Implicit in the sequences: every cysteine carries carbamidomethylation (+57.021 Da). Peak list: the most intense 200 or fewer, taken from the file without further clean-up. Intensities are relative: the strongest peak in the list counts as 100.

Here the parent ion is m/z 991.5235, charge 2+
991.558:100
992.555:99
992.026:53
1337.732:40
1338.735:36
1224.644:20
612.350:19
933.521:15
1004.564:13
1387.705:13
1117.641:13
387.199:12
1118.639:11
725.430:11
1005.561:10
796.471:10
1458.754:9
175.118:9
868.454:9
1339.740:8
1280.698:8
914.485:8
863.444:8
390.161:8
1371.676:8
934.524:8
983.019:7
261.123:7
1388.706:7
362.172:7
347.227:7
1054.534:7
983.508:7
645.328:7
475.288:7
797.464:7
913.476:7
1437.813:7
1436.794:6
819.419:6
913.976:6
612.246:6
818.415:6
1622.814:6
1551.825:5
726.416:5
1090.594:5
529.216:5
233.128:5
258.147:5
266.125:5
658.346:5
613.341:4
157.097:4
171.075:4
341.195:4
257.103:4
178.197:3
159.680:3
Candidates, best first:
1. GVTSSNVGYLAHAIHQVTK (confident, 99%)
PTMs: none
Precursor error: -2.9 ppm
Intensity explained: 39%
Cleavages seen: 13 of 18
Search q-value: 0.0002
Source protein: Aspartate aminotransferase, mitochondrial (GOT2, P00505)
Residues: 412-430
Cleavage: one end was not made by the enzyme
Stretches of unproven order: G1-V2, S4-N6, V17-K19
Peak identities: 157.10 [b(2)]; 258.15 [b(3)]; 266.13 [int(HQ)]; 347.23 [y(3)]; 390.16 [int(TSSN)]; 475.29 [y(4)]; 529.22 [b(6)-NH3]; 612.35 [y(5)]; 645.33 [b(7)]; 725.43 [y(6)]; 796.47 [y(7)]; 818.42 [b(16)++]; 913.48 [y(17)++]; 913.98 [y(17)++ isotope]; 914.49 [y(17)++ 2nd isotope]; 933.52 [y(8)]; 934.52 [y(8) isotope]; 983.02 [precursor-NH3++]; 1004.56 [y(9)]; 1005.56 [y(9) isotope]; 1117.64 [y(10)]; 1118.64 [y(10) isotope]; 1280.70 [y(11)]; 1337.73 [y(12)]; 1338.74 [y(12) isotope]; 1339.74 [y(12) 2nd isotope]; 1436.79 [y(13)]

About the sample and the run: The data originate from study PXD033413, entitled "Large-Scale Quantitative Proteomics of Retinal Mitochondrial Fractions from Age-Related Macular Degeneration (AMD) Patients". The sample was taken from Homo sapiens. Experimental condition: material: retinal pigment epithelium, organelle-enriched fraction; clinical group: no AMD (Minnesota Grading System stage 1). Enzymatic digestion was performed using trypsin. These spectra were measured on Orbitrap Fusion Lumos.